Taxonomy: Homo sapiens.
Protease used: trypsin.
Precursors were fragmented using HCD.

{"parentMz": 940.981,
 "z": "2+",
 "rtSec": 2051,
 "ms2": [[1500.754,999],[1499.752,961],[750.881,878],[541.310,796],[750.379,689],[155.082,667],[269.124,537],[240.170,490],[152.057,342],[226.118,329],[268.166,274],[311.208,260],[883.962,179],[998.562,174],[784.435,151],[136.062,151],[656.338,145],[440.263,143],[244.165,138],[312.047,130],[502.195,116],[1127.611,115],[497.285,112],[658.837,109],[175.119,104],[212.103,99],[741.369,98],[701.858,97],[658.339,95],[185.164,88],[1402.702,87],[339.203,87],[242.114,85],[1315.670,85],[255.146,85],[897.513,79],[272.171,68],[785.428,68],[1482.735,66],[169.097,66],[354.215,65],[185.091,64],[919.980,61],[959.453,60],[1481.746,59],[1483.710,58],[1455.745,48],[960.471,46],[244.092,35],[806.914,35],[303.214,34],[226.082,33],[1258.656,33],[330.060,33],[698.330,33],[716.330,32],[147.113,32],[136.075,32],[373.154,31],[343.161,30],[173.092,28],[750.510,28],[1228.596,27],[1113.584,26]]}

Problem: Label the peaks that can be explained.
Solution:
y1+: 175.119
y2+: 272.171
y4+: 440.263
y5+: 541.310
y6+: 656.338
y7+: 784.435
y8+: 897.513
y9+: 998.562
y10+: 1127.611
y11+: 1258.656
y12+: 1315.670
y12++: 658.339
y13+: 1402.702
y13++: 701.858
y14+: 1499.752
y14++: 750.379
y15++: 806.914
y17++: 883.962
b2+: 212.103
b3+: 269.124
y2-NH3+: 255.146
y14-H2O+: 1481.746
y14-NH3+: 1482.735
y14-H2O++: 741.369
int(PG): 155.082
int(PA): 169.097
int(PS): 185.091
int(PSG): 242.114
int(PGI): 268.166
int(PSGM): 373.154
int(PSGME): 502.195
y12++ isotope: 658.837
y14++ isotope: 750.881
y14+ isotope: 1500.754

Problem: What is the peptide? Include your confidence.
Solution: {"[Carbamyl]-APGIPSGMETLKDTPAPR": 0.99}

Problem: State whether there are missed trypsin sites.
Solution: Count: 1. Location: after K12.